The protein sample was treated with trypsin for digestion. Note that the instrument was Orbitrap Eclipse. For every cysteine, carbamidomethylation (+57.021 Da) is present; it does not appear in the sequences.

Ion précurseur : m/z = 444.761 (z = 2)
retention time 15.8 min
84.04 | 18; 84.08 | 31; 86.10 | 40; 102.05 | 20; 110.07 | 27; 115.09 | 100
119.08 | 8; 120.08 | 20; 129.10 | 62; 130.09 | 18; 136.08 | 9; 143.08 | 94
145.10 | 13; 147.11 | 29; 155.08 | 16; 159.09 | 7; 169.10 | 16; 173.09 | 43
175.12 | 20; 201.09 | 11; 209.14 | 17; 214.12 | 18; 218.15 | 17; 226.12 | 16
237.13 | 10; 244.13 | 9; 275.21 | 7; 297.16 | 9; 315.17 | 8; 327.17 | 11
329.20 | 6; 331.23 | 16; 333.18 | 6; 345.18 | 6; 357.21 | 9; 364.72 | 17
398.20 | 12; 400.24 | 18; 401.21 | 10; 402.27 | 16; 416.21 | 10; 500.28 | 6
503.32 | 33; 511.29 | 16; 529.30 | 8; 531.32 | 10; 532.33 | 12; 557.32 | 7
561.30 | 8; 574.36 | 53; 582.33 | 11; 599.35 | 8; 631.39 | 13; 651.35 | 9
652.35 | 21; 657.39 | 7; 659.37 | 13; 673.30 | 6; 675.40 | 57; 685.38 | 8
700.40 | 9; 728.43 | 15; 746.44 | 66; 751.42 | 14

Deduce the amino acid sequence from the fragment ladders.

The precursor at m/z 444.761 with charge 2+ has a neutral mass of 887.507 Da.

y ions, from the C-terminus, starting at water plus a proton (19.018):
y1 147.11: +128.09 = K
y2 218.15: +71.04 = A
y3 331.23: +113.08 = L/I
y4 402.27: +71.04 = A
y5 503.32: +101.05 = T
y6 574.36: +71.04 = A
y7 675.40: +101.04 = T
y8 746.44: +71.04 = A
Last y -> MH+ (whole peptide): 142.07 = a mass that would fit A + A

b ions read from the N-terminal end; the starting point is a proton (1.007):
b2 143.08: +142.07 = a mass that would fit A + A
b3 214.12: +71.04 = A
b4 315.17: +101.05 = T

From these steps alone: (142.07 Da)ATATALAK. Mass does not tell L from I, so L stands for either.

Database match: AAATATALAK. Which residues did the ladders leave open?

The gap of 142.07 is AA, calculated 142.074.
Calculated mass 887.508 Da; observed 887.507 Da.

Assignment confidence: 99%
Marked peaks: a2+ (115.09); b2+ (143.08); y8+ (746.44); y1-H2O+ (129.10); y7+ (675.40); y6+ (574.36); int(AT) (173.09); immonium L/I (86.10); y5+ (503.32); immonium K-NH3 (84.08); y1+ (147.11); y1-NH3+ (130.09); b3+ (214.12); y9-H2O++ (400.24); y8-H2O++ (364.72); y2+ (218.15); int(AT-H2O) (155.08); int(AAT-H2O) (226.12); y3+ (331.23); y4+ (402.27); y8-H2O+ (728.43); int(AT-CO) (145.10); int(AAT) (244.13); b4-H2O+ (297.16); int(ATAL) (357.21); b4+ (315.17); y7-H2O+ (657.39); y7-H2O++ (329.20); int(ATAT) (345.18)